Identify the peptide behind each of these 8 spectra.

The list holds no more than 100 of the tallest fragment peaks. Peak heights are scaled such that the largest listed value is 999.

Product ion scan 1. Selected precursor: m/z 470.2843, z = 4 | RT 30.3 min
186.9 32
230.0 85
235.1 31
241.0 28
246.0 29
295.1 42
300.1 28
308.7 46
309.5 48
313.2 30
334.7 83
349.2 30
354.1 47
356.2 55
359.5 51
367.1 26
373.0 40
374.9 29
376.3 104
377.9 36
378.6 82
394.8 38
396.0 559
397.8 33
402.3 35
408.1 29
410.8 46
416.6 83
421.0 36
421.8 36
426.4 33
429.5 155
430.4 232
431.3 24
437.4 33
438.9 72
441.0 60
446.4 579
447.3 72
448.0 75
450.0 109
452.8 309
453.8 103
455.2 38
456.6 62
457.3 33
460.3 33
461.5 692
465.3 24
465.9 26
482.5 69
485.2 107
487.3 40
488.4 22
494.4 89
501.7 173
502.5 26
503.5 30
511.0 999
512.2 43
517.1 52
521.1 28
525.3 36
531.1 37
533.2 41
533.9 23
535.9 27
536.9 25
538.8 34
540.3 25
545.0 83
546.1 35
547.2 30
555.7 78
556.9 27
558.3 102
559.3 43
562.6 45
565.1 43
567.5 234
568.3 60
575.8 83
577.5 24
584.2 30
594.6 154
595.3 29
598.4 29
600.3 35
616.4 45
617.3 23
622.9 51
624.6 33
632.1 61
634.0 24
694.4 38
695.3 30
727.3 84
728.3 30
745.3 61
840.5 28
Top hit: EK[+229.1629]EELETGK[+229.1629]K[+229.1629]
How sure: 0.99
Fragment assignments: 376.3 [y1]; 396.0 [y3(2+)]; 446.4 [y4(2+)]; 485.2 [b6-H2O(2+)]; 487.3 [b2]; 494.4 [b6(2+)]; 501.7 [b9(3+) or y5-H2O(2+)]; 511.0 [y5(2+)]; 545.0 [b7(2+)]; 567.5 [y6(2+)]; 616.4 [b3]; 617.3 [b3+i]; 727.3 [b4-H2O]; 745.3 [b4]

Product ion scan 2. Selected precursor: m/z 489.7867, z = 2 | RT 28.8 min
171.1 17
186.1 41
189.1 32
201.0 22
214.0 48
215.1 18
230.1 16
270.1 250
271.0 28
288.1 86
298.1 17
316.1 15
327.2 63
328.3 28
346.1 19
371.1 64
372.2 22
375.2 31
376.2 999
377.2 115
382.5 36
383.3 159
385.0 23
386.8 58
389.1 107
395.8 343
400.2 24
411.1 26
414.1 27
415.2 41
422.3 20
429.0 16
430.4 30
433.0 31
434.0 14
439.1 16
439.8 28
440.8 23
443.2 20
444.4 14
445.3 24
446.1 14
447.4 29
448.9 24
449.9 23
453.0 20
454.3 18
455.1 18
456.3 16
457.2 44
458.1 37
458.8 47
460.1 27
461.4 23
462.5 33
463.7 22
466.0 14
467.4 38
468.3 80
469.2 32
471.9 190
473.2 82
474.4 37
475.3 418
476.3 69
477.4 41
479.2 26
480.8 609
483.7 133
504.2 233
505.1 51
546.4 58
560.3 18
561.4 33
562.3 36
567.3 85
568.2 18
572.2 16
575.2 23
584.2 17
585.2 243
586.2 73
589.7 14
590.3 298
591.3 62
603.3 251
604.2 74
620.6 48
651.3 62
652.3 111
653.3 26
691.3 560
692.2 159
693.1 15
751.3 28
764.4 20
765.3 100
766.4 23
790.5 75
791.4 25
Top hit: TSVTDVK[+229.1629]
How sure: 0.99
Fragment assignments: 189.1 [b2]; 270.1 [b3-H2O]; 288.1 [b3]; 371.1 [b4-H2O]; 372.2 [b4-H2O+i]; 376.2 [y1]; 377.2 [y1+i]; 389.1 [b4]; 395.8 [y5(2+)]; 475.3 [y2]; 476.3 [y2+i]; 480.8 [prec-H2O(2+)]; 504.2 [b5]; 505.1 [b5+i]; 585.2 [b6-H2O]; 586.2 [b6-H2O+i]; 590.3 [y3]; 591.3 [y3+i]; 603.3 [b6]; 604.2 [b6+i]; 691.3 [y4]; 692.2 [y4+i]; 790.5 [y5]; 791.4 [y5+i]

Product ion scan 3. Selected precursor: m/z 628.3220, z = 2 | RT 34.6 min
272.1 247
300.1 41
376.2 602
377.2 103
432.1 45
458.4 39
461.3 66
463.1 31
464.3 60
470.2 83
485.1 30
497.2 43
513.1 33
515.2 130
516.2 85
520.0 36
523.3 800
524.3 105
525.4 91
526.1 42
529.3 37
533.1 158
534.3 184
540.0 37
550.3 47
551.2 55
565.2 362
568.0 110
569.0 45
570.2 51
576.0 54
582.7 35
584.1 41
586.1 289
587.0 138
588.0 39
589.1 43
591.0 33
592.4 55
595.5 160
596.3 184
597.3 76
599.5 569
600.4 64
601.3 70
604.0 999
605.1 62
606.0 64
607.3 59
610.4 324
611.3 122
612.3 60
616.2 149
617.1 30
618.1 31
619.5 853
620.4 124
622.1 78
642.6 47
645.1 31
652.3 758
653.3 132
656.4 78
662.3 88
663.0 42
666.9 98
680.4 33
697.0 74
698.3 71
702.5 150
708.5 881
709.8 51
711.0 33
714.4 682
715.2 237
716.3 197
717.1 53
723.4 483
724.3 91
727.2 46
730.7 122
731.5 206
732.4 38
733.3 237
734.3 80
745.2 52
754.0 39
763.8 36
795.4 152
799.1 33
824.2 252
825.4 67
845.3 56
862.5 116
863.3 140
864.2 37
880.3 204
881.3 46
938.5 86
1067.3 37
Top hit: TSENTAEFK[+229.1629]
How sure: 0.99
Fragment assignments: 300.1 [b3-H2O]; 376.2 [y1]; 377.2 [y1+i]; 432.1 [b4]; 515.2 [b5-H2O]; 523.3 [y2]; 524.3 [y2+i]; 533.1 [b5]; 534.3 [y7(2+)]; 586.1 [b6-H2O]; 587.0 [b6-H2O+i]; 619.5 [prec-H2O(2+)]; 652.3 [y3]; 653.3 [y3+i]; 723.4 [y4]; 724.3 [y4+i]; 733.3 [b7]; 734.3 [b7+i]; 863.3 [b8-NH3]; 864.2 [b8-NH3+i]; 880.3 [b8]; 881.3 [b8+i]; 938.5 [y6]

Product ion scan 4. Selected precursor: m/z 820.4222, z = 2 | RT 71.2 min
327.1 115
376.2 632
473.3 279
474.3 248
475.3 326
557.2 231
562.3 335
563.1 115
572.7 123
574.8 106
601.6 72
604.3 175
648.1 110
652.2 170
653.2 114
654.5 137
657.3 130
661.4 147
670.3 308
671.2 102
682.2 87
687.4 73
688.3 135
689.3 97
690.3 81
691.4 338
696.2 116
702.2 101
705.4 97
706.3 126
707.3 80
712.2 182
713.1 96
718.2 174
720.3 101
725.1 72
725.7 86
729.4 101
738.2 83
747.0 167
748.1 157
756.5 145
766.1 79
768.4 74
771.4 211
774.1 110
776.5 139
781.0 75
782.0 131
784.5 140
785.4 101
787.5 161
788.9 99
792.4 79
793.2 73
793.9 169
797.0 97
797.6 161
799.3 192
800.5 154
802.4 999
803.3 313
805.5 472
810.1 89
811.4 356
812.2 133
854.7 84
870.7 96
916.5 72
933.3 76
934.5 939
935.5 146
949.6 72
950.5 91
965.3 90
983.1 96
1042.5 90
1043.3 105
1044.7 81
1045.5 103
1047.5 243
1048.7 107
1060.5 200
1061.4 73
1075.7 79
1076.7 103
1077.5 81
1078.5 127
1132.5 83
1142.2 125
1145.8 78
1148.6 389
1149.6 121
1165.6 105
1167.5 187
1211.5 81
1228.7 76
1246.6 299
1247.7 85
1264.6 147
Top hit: ENTFTIENESVK[+229.1629]
How sure: 0.99
Fragment assignments: 327.1 [b3-H2O]; 376.2 [y1]; 475.3 [y2]; 562.3 [y3]; 574.8 [y8(2+)]; 688.3 [b6-H2O]; 691.4 [y4]; 706.3 [b6]; 805.5 [y5]; 811.4 [prec-H2O(2+)]; 916.5 [y6-H2O]; 934.5 [y6]; 935.5 [y6+i]; 949.6 [b8]; 1047.5 [y7]; 1048.7 [y7+i]; 1078.5 [b9]; 1148.6 [y8]; 1149.6 [y8+i]; 1246.6 [b11-H2O]; 1247.7 [b11-H2O+i]; 1264.6 [b11]

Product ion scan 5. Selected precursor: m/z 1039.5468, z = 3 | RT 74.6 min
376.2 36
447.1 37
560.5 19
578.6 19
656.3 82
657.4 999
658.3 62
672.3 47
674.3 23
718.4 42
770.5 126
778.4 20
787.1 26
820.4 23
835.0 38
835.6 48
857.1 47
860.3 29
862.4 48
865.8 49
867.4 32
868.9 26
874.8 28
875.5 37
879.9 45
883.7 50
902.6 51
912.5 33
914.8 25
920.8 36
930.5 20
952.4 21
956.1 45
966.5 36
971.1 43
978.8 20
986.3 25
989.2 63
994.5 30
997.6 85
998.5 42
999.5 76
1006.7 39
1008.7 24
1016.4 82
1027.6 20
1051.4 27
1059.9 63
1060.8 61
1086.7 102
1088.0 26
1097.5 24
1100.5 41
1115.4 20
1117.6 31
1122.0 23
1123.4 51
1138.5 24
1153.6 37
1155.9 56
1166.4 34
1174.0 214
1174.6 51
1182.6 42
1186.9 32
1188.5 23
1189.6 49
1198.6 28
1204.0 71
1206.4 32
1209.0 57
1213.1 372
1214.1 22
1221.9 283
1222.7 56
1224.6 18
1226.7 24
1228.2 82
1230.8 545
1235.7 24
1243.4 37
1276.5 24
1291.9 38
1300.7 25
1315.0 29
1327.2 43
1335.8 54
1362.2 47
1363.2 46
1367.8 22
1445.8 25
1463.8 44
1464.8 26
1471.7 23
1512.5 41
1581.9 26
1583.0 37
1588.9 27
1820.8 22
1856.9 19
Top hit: LTSTNRPINPSTGELSTSSSSNDIPIAK[+229.1629]
How sure: 0.99
Fragment assignments: 376.2 [y1]; 560.5 [y3]; 656.3 [b6-NH3]; 657.4 [y4]; 658.3 [y4+i]; 770.5 [b7 or y5]; 835.0 [b16(2+)]; 997.6 [b9]; 998.5 [b9+i]; 1016.4 [b20(2+)]; 1086.7 [y8]; 1117.6 [y20(2+)]; 1221.9 [b24-H2O(2+)]; 1230.8 [b24(2+)]; 1300.7 [y23(2+)]; 1335.8 [b26(2+)]; 1581.9 [b15]; 1856.9 [b18]

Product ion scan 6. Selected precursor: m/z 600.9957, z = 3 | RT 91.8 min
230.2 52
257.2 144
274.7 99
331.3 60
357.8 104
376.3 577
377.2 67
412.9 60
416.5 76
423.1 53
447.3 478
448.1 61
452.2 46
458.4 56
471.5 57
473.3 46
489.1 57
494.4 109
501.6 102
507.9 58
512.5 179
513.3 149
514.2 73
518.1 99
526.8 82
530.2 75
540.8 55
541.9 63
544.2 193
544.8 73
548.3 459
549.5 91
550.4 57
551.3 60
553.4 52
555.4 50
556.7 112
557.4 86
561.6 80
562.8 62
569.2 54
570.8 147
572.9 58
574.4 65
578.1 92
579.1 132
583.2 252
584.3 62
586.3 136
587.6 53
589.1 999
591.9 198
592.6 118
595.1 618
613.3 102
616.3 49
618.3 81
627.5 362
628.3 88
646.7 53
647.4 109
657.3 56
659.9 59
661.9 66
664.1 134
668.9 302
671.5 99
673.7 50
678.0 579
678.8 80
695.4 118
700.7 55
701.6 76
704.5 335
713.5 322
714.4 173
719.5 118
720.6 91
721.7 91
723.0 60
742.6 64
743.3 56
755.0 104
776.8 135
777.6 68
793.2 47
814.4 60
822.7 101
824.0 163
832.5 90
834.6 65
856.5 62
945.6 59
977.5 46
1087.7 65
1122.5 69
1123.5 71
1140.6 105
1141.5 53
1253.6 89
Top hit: EYYLTHGLYLTAK[+229.1629]
How sure: 0.99
Fragment assignments: 274.7 [y3(2+)]; 376.3 [y1]; 377.2 [y1+i]; 447.3 [y2]; 548.3 [y3]; 549.5 [y3+i]; 551.3 [b4-H2O]; 557.4 [y8-H2O(2+)]; 569.2 [b4]; 570.8 [b9(2+)]; 595.1 [prec-H2O(3+)]; 618.3 [b10-H2O(2+)]; 627.5 [b10(2+)]; 668.9 [b11-H2O(2+)]; 678.0 [b11(2+)]; 704.5 [b12-H2O(2+)]; 713.5 [b12(2+)]; 755.0 [y11(2+)]; 1122.5 [b9-H2O]; 1140.6 [b9]; 1141.5 [b9+i]; 1253.6 [b10]

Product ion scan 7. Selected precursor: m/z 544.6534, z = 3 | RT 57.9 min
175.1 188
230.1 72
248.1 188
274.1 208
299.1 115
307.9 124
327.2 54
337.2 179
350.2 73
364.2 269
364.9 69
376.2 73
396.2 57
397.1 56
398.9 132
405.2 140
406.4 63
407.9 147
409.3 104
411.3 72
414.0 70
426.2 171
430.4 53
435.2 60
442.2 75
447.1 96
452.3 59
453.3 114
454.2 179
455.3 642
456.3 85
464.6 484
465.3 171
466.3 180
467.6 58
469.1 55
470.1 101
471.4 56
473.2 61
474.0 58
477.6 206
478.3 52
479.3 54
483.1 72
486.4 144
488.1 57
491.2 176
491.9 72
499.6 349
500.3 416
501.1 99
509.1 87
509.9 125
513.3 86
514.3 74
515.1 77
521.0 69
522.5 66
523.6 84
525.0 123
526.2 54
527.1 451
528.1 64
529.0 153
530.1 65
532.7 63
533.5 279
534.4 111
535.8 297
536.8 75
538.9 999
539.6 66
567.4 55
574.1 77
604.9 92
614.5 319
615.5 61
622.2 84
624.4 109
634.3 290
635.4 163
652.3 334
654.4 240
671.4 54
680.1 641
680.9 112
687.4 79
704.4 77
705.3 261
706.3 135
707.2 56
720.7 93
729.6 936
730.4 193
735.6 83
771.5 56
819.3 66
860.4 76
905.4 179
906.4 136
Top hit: K[+229.1629]QQISLATQMVR
How sure: 0.95
Fragment assignments: 175.1 [y1]; 274.1 [y2]; 307.9 [b3(2+)]; 364.2 [b4(2+)]; 405.2 [y3]; 407.9 [b5(2+)]; 453.3 [y8(2+)]; 455.3 [b6-H2O(2+)]; 464.6 [b6(2+)]; 486.4 [b2]; 500.3 [b7(2+)]; 509.9 [y9(2+)]; 538.9 [prec-H2O(3+)]; 614.5 [b9(2+)]; 634.3 [y5]; 680.1 [b10(2+)]; 705.3 [y6]; 706.3 [y6+i]; 729.6 [b11(2+)]; 905.4 [y8]

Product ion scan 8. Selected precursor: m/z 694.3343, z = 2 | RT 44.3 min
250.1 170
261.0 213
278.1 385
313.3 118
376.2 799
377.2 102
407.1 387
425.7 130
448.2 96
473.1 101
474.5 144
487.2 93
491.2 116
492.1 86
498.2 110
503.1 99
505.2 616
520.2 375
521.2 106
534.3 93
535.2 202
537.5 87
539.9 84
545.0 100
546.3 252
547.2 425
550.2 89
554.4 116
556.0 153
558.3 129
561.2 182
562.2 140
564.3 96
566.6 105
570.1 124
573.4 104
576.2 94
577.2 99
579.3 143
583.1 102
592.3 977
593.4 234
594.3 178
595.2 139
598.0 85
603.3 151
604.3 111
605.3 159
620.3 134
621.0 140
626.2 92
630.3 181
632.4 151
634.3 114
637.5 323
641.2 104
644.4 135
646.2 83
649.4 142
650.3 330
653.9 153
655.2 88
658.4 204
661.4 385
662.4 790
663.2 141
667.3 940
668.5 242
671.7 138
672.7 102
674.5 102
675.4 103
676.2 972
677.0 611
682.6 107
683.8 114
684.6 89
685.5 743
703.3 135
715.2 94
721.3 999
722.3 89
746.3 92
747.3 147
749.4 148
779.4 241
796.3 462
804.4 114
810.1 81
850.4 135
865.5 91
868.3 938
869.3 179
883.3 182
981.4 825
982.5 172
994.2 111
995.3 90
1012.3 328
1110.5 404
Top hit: NYELM[+15.9949]ESEK[+229.1629]
How sure: 0.99
Fragment assignments: 250.1 [a2]; 261.0 [b2-NH3]; 278.1 [b2]; 376.2 [y1]; 377.2 [y1+i]; 407.1 [b3]; 487.2 [y2-H2O]; 491.2 [y6(2+)]; 505.2 [y2]; 520.2 [b4]; 521.2 [b4+i]; 592.3 [y3]; 593.4 [y3+i]; 637.5 [y8(2+)]; 667.3 [b5]; 668.5 [b5+i]; 685.5 [prec-H2O(2+)]; 703.3 [y4-H2O]; 721.3 [y4]; 722.3 [y4+i]; 796.3 [b6]; 868.3 [y5]; 869.3 [y5+i]; 883.3 [b7]; 981.4 [y6]; 982.5 [y6+i]; 1012.3 [b8]; 1110.5 [y7]

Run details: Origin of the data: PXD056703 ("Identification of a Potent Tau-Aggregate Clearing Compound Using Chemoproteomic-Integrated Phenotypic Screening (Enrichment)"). The sample originates from Homo sapiens. The sample: strain: SH-SY5Y; material: cell lysate; extract: streptavidin enrichment of probe-labelled proteins. Proteins were digested with trypsin. Instrument: Orbitrap Fusion Lumos; fragmentation: CID. Fragment tolerance: 0.5 m/z.